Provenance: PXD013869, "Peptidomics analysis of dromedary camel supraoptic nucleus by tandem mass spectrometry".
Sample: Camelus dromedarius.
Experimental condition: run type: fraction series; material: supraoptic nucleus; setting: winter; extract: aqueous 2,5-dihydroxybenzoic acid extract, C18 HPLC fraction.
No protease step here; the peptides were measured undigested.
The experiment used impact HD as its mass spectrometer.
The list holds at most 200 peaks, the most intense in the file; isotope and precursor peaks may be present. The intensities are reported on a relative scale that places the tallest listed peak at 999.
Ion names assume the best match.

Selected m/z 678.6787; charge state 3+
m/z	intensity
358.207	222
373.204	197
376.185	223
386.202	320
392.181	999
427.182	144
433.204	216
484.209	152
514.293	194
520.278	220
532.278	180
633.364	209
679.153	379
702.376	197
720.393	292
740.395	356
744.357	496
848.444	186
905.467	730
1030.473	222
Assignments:
- 392.181: y_3
- 427.182: int. PDVD
- 433.204: int. DGFL
- 520.278: y_4
- 633.364: y_5
- 702.376: y_6-H2O
- 720.393: y_6
- 848.444: y_8
- 905.467: y_9
- 1030.473: b_10
Assignment: ASQPDVDGFLVGGASLKPEF
Est. probability: 0.90
Mods: none
Chemical formula: C92H140N22O30
Share of listed intensity explained: 56%
Bonds covered: 7 of 19
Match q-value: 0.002
Species: Camelus dromedarius
Precursor neutral mass: 2033.014 Da